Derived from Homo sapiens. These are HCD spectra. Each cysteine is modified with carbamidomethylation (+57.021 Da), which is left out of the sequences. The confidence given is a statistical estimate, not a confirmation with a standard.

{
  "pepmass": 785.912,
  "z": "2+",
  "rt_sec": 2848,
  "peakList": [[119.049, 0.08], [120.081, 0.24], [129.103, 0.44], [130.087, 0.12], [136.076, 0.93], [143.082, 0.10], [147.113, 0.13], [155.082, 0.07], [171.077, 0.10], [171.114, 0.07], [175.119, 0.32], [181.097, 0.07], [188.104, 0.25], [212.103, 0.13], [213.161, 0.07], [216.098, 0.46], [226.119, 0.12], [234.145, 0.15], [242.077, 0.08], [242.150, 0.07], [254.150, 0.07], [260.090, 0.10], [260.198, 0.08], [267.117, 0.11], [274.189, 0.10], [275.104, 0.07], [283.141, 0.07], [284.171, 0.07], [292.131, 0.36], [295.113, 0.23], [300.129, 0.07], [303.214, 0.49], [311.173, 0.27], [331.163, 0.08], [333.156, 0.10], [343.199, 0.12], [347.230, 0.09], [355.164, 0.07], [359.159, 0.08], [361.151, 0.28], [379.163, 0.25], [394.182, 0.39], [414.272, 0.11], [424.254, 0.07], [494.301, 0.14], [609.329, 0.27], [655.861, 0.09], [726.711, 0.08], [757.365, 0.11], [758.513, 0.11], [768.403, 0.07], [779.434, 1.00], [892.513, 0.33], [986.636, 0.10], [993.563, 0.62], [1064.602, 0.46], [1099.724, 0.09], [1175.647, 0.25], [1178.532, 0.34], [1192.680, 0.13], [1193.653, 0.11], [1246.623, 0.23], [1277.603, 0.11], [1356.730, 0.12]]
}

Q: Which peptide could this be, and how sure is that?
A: NTYQATIGIDFLSK [99%]

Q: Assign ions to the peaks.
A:
147.11 y1
234.15 y2
347.23 y3
494.30 y4
609.33 y5
779.43 y7
892.51 y8
993.56 y9
1064.60 y10
216.10 b2
379.16 b3
129.10 y1-H2O
130.09 y1-NH3
1175.65 y11-NH3
361.15 b3-H2O
188.10 a2
171.11 IG internal
292.13 YQ internal
343.20 ATIG internal
120.08 imm F
136.08 imm Y

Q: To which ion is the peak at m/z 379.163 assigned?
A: For m/z 379.163, the assignment is b3: the first 3 residues (NTY), charge 1+.

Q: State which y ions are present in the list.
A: y1, y2, y3, y4, y5, y7, y8, y9 and y10.

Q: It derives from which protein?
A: Ras-related protein Rab-6A (RAB6A, P20340), residues 40 to 53 (shared; other genes: 1).